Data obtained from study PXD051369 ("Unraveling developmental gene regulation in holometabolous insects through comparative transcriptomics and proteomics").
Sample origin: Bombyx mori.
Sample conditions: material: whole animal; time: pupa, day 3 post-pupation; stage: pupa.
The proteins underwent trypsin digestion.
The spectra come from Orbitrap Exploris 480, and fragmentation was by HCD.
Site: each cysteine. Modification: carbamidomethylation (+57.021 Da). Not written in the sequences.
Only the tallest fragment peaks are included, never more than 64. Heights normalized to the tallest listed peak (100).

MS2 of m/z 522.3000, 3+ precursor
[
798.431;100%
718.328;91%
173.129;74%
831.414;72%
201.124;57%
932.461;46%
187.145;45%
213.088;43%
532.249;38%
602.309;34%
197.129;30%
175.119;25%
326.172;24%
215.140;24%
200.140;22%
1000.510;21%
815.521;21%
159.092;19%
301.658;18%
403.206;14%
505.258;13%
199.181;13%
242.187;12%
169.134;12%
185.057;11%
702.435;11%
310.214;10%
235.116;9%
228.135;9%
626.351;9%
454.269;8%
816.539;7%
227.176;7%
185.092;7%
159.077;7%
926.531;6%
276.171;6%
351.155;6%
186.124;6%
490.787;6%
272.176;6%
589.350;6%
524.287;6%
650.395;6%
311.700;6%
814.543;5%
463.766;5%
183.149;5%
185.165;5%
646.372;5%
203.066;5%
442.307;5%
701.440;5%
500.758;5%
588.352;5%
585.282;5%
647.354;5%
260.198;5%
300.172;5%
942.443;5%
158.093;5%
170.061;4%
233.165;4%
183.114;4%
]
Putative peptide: SLLPDLKPVPGAAMR
Assignment confidence: confident
PTMs: none
Precursor error: -1.6 ppm
Explained intensity: 35%
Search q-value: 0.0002
From protein: Protein AAR2 homolog (101737610, A0A8R2AN53)
Residues: 212-226
Organism: Bombyx mori
Neutral mass: 1563.878 Da
Residues the ladder does not order: S1-L2, P4-L6, P8-V9, G11-M14
Peaks accounted for: 175.119 = y1 | 505.258 = y5 | 602.309 = y6 | 301.658 = y6 2+ | 798.431 = y8 | 926.531 = y9 | 463.766 = y9 2+ | 626.351 = y12 2+ | 201.124 = b2 | 158.093 = y1-NH3 | 585.282 = y6-NH3 | 183.114 = b2-H2O | 173.129 = a2 | 326.172 = internal LPD | 454.269 = internal PDLK